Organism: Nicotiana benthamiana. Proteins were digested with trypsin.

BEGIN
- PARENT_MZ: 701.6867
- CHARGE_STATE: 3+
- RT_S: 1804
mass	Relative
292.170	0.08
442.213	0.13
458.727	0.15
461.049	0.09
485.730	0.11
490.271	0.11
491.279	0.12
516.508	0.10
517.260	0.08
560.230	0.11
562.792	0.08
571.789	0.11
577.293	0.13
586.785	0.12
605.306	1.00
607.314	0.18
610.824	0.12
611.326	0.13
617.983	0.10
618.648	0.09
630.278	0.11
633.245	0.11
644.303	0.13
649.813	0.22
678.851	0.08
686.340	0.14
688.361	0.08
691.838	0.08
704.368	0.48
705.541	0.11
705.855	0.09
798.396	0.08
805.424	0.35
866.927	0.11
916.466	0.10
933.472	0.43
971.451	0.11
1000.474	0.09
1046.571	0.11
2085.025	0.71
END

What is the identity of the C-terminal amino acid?
R, arginine.

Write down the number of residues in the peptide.
Residues: 18.

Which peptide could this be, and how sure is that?
YKEYEGISSLQTVDFPAR
Certainty: 99%

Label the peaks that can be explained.
292.170 → b2
442.213 → b7++
458.727 → y8-NH3++
485.730 → b8++
490.271 → y4
605.306 → y5
610.824 → y11++
611.326 → y11++ 13C
649.813 → b11++
691.838 → b12-NH3++
704.368 → y6
798.396 → b14-H2O++
805.424 → y7
916.466 → y8-NH3
933.472 → y8
1046.571 → y9

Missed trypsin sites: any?
1; cleavage was missed after K2.

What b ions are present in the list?
b2, b7, b8 and b11.

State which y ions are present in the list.
y4, y5, y6, y7, y8, y9 and y11.

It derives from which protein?
Acetyl-CoA carboxylase 1-like isoform X1 (LOC107819389, A0AC58SQC3, Nicotiana tabacum), residues 851 to 868.